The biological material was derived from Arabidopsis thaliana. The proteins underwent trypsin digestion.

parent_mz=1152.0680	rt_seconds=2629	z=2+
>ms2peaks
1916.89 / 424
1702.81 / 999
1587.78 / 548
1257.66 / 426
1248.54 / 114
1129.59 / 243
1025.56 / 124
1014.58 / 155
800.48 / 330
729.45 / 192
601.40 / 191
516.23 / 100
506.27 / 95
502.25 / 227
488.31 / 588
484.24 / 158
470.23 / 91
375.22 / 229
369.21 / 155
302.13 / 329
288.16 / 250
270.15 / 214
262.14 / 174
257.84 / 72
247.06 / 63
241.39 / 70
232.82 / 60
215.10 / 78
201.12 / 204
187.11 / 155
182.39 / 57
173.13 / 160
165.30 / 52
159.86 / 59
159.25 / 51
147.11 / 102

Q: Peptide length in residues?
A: Length: 21 residues.

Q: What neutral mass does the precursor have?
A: Mass (neutral) 2302.121 Da, computed as (m/z − 1.00728) × 2.

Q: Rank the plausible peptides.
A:
1. SLSVDVDSNEQDDVAQILLDK | 0.99

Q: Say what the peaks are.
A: 1702.81 = y15, 488.31 = y4, 1587.78 = y14, 1257.66 = y11, 1916.89 = y17, 800.48 = y7, 302.13 = SVD internal, 288.16 = b3, 1129.59 = y10, 375.22 = y3, 502.25 = b5, 270.15 = b3-H2O, 201.12 = b2, 729.45 = y6, 601.40 = y5, 262.14 = y2, 173.13 = a2, 484.24 = b5-H2O, 187.11 = SV internal, 1014.58 = y9, 369.21 = b4-H2O, 147.11 = y1, 215.10 = VD internal